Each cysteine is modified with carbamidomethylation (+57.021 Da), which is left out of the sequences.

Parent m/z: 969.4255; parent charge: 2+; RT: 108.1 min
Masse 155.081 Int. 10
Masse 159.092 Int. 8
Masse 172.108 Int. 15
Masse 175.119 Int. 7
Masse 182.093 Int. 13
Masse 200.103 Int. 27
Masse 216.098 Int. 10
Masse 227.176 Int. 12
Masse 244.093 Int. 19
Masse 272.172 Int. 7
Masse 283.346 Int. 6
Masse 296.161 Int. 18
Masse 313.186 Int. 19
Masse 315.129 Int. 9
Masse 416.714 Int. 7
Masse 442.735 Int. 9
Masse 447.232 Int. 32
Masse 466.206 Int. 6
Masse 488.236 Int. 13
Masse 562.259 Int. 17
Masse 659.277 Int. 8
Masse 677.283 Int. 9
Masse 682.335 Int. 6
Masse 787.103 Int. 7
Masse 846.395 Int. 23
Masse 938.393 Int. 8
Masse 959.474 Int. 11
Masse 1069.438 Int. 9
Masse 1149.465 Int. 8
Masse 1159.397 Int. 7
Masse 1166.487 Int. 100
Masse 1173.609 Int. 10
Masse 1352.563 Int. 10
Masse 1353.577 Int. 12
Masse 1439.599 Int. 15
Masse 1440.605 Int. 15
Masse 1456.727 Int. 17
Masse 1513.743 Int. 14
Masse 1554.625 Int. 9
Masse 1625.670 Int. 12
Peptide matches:
* QAIADSWPMNFDDSNAR, 0.99
Mods: none
Calculated mass: 1936.8374 Da
Precursor mass error: -0.5 ppm
Cleavages seen: 12 of 16
Precursor neutral mass: 1936.836 Da
Peaks accounted for:
175.119: y1
447.232: y4
562.259: y5
677.283: y6
938.393: y8
1069.438: y9
1166.487: y10
1352.563: y11
1439.599: y12
1554.625: y13
1625.670: y14
200.103: b2
313.186: b3
659.277: y6-H2O
1149.465: y10-NH3
182.093: b2-H2O
296.161: b3-NH3
172.108: a2
159.092: Imm-W
1353.577: y11 13C
1440.605: y12 13C

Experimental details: Source species: Dicentrarchus labrax. Recorded for this sample: material: liver; time: 85 days of feeding. Enzymatic digestion was performed using trypsin. Measurements were performed with Q Exactive as the instrument.